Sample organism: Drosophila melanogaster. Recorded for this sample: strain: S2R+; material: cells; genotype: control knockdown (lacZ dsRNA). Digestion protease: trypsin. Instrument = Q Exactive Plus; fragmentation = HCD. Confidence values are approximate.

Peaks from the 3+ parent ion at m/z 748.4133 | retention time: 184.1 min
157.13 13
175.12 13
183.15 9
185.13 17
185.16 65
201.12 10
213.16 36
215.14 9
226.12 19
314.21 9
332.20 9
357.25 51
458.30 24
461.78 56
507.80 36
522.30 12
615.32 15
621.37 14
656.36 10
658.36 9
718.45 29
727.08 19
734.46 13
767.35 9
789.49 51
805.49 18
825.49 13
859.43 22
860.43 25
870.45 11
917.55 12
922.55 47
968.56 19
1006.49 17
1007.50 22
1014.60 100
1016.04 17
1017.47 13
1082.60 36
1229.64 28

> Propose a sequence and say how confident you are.
- IVTLGHIAYNM[Oxidation]PQAFLTPIK (99%)

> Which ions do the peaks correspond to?
| m/z | ion |
|---|---|
| 357.25 | y3 |
| 458.30 | y4 |
| 718.45 | y6 |
| 789.49 | y7 |
| 917.55 | y8 |
| 1014.60 | y9 |
| 507.80 | y9++ |
| 1016.04 | y18++ |
| 213.16 | b2 |
| 314.21 | b3 |
| 621.37 | b6 |
| 734.46 | b7 |
| 805.49 | b8 |
| 968.56 | b9 |
| 1082.60 | b10 |
| 1229.64 | b11 |
| 615.32 | b11++ |
| 185.16 | a2 |
| 727.08 | p-CH4SO+++ |
| 157.13 | int IA-CO |
| 185.13 | int IA |
| 201.12 | int VT |
| 215.14 | int TL |
| 226.12 | int PQ |
| 332.20 | int AFL |
| 658.36 | int PQAFLT |

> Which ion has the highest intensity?
The signal at m/z 1014.60 is annotated y9: the last 9 residues (PQAFLTPIK), charge 1+.

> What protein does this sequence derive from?
Precocious dissociation of sisters 5, isoform A (pds5, A1Z8S6), residues 783 to 802.

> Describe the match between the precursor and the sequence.
theoretical_mz=748.4134; error=-0.1 ppm.

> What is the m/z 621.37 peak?
For m/z 621.37, the assignment is b6: the first 6 residues (IVTLGH), charge 1+.